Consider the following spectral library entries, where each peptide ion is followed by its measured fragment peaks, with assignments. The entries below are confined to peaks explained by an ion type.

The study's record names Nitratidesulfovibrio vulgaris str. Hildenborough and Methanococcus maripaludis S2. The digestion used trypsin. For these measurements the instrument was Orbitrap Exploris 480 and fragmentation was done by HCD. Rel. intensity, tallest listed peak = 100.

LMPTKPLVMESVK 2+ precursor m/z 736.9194
129.103	26	y1-H2O
130.087	3	y1-NH3
147.113	8	y1
171.114	4	int. PT-CO
199.108	10	int. PT
212.142	2	int. TK-H2O
217.138	28	a2
230.151	9	int. TK
245.133	9	b2
246.183	2	y2
309.195	3	int. PTK-H2O
327.204	24	int. PTK
333.215	4	y3
451.757	2	y8++
458.244	1	int. MPTK
462.260	2	y4
507.290	1	y9-NH3++
515.804	14	y9++
566.330	4	y10++
570.298	2	int. PLVME
593.302	6	y5
605.852	4	y11-H2O++
614.855	100	y11++
657.327	2	int. PLVMES
680.375	13	y12++
692.366	3	y6
727.916	2	parent-H2O++
728.404	2	parent-NH3++
805.450	2	y7
884.492	2	y8-H2O
902.506	79	y8
1030.603	10	y9
1131.646	9	y10
1228.702	37	y11
Probability correct: 99%

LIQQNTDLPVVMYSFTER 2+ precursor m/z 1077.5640
101.071	9	immonium Q
120.081	6	immonium F
136.077	6	immonium Y
175.120	8	y1
199.181	13	a2
227.177	7	b2
355.236	11	b3
483.301	5	b4
639.312	16	y5
796.389	6	b7-NH3
802.378	17	y6
813.413	8	b7
909.481	7	b8-NH3
933.416	25	y7
955.463	13	y16-H2O++
964.483	7	y16++
1032.495	17	y8
1131.556	5	y9
1228.610	100	y10
1341.691	18	y11
1456.724	16	y12
1557.774	14	y13
1671.823	11	y14
1799.888	6	y15
Probability correct: 90%

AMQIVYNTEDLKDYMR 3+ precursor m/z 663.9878
101.071	59	immonium Q
104.053	11	immonium M
136.076	37	immonium Y
175.090	72	a2
175.119	11	y1
185.165	13	int. IV-CO
203.085	31	b2
213.160	11	int. IV
214.156	26	int. QI-CO
216.098	5	int. NT
235.144	17	int. VY-CO
242.150	16	int. QI
260.107	15	int. MQ
263.140	9	int. VY
278.114	12	int. YN
306.162	4	y2
331.144	63	b3
341.218	7	int. QIV
377.182	5	int. VYN
413.218	9	y6++
416.235	5	a4
444.227	14	b4
469.224	29	y3
535.250	5	y8++
584.251	29	y4
585.778	23	y9++
633.791	7	y10-H2O++
634.288	14	y10-NH3++
642.799	49	y10++
712.346	24	y5
715.323	12	y11-H2O++
715.822	20	y11-NH3++
724.331	100	y11++
764.859	6	y12-H2O++
765.357	10	y12-NH3++
773.866	78	y12++
821.899	5	y13-NH3++
825.430	23	y6
830.408	41	y13++
885.432	11	y14-H2O++
885.929	29	y14-NH3++
894.444	11	y14++
940.459	30	y7
1069.499	25	y8
1170.552	29	y9
1267.564	8	y10-NH3
1284.594	33	y10
1430.619	5	y11-NH3
1447.653	23	y11
Probability correct: 99%

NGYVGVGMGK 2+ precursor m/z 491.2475
104.054	3	immonium M
129.103	10	y1-H2O
130.086	2	y1-NH3
136.076	59	immonium Y
144.077	14	a2
147.113	6	y1
157.098	2	int. VG
172.072	34	b2
186.124	5	y2-H2O
193.098	5	int. GY-CO
204.135	20	y2
214.119	3	int. GVG
221.093	3	int. GY
307.142	3	a3
313.190	2	int. VGVG
317.125	6	b3-H2O
317.168	2	y3-H2O
318.109	9	b3-NH3
324.183	3	y7++
335.135	48	b3
335.178	7	y3
345.160	4	int. GVGM
374.189	3	y4-H2O
392.198	37	y4
482.245	4	parent-H2O++
482.738	2	parent-NH3++
548.288	100	y6
647.357	83	y7
810.421	16	y8
867.442	13	y9
Probability correct: 99%